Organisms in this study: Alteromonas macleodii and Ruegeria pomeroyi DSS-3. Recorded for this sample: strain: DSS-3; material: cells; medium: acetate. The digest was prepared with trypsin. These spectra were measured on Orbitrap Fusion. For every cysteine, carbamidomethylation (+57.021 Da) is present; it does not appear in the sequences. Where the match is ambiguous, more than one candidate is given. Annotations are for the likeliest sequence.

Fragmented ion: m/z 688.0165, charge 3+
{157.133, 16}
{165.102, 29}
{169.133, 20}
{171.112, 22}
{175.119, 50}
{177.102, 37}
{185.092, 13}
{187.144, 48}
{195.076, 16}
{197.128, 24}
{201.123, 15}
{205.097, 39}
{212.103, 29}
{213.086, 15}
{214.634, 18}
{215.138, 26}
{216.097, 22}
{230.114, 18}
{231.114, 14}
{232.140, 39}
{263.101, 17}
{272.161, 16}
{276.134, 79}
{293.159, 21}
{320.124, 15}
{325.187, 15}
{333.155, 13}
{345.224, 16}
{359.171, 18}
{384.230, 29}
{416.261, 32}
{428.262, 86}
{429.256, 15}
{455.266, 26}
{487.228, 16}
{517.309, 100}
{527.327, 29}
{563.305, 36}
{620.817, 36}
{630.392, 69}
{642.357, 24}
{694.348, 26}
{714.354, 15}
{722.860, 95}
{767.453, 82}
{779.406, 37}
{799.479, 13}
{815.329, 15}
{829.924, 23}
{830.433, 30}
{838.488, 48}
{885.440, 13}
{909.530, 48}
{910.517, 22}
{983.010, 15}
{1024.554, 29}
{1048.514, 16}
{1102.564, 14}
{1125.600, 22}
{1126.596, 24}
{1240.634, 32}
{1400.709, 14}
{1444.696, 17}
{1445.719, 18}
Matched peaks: y1 +R at 175.12, y2 +G at 232.14, y3 +L at 345.22, y4 +A at 416.26, y5 +T at 517.31, y6 +I at 630.39, y7 +H at 767.45, y7^2+ at 384.23, y8 +A at 838.49, y9 +A at 909.53, y9^2+ at 455.27, y10 +D at 1024.55, y11 +T at 1125.60, y11^2+ at 563.31, y12 +D at 1240.63, y12^2+ at 620.82, y13^2+ +F at 694.35, y14^2+ +G at 722.86, y15^2+ +L at 779.41, y16^2+ +T at 829.92, b3 +AGF at 276.13, y14-17^2+ at 714.35, y17-17^2+ at 885.44, b5-18 at 487.23, LG internal at 171.11, GF-28 internal at 177.10, TL-28 internal at 187.14, TL-18 internal at 197.13, GF internal at 205.10, QT-18 internal at 212.10, TL internal at 215.14, QT internal at 230.11, FD internal at 263.10, TLG internal at 272.16, GFD internal at 320.12, GFQ internal at 333.16, y16^2+ isotope at 830.43, y11 isotope at 1126.60
Best hit: AGFQTLGFDTDAAHITALGR
Probability correct: 0.99
Other possibilities: none found
Modifications: none
Elemental formula: C91H140N26O29
Precursor mass error: -0.1 ppm
Matched intensity: 72%
Bonds covered: 17 of 19
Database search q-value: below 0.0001
Source protein: UDP-glucose/GDP-mannose dehydrogenase family protein (SPO0556, Q5LVY8)
Taxon: Ruegeria pomeroyi
Observed mass: 2061.028 Da